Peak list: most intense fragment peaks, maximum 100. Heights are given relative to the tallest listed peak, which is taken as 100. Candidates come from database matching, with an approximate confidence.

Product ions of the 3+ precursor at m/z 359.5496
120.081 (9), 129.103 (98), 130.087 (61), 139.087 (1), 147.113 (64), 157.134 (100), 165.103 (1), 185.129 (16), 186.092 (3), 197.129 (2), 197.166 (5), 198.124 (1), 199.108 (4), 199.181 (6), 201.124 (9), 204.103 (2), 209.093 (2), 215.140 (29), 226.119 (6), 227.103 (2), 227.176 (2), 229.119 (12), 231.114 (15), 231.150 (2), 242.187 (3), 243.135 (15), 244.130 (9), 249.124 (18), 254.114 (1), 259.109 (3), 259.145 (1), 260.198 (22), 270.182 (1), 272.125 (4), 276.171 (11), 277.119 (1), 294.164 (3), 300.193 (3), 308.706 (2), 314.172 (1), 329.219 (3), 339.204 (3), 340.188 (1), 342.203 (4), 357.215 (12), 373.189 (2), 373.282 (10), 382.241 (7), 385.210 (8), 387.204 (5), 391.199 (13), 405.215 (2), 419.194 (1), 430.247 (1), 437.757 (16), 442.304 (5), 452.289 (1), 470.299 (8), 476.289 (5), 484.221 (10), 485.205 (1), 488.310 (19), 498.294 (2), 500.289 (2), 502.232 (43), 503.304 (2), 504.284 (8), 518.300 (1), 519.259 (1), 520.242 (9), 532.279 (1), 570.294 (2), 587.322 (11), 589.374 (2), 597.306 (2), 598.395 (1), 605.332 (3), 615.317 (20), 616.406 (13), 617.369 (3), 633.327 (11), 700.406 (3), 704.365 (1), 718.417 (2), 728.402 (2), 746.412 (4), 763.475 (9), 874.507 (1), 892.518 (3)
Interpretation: ALEFKDIIK - almost certain
PTMs: none | Precursor mass error: -0.7 ppm | Bond coverage: 8 of 8 | Measured neutral mass: 1075.627 Da | Order not fixed by the main ion series: none
Explained peaks:
imm. F	120.081
y1-H2O	129.103
y1-NH3	130.087
y1	147.113
a2	157.134
b2	185.129
int(II-CO)	199.181
int(DI-CO)	201.124
int(LE-CO)	215.140
int(II)	227.176
int(DI)	229.119
y2-H2O	242.187
int(LE)	243.135
int(KD)	244.130
int(EF-CO)	249.124
int(EF-H2O)	259.109
y2	260.198
int(FK)	276.171
int(EF)	277.119
y5-NH3²⁺	300.193
y5²⁺	308.706
b3	314.172
int(DII)	342.203
int(KDI)	357.215
y3	373.282
y6²⁺	382.241
int(EFK-H2O)	387.204
int(FKD)	391.199
int(EFK)	405.215
y7-H2O²⁺	437.757
y4-H2O	470.299
y4	488.310
y8²⁺	503.304
int(FKDI)	504.284
int(LEFK)	518.300
int(EFKD)	520.242
y5-H2O	598.395
y5	616.406
b6	704.365
y6	763.475
y7-H2O	874.507
y7	892.518

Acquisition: Species in the dataset: Sulfurospirillum multivorans and Sulfurospirillum cavolei NBRC 109482. Experimental condition: material: cells; extract: crude extract, short SDS gel cleanup. The proteins had been digested by trypsin. Acquisition details: instrument Orbitrap Fusion, fragmentation HCD.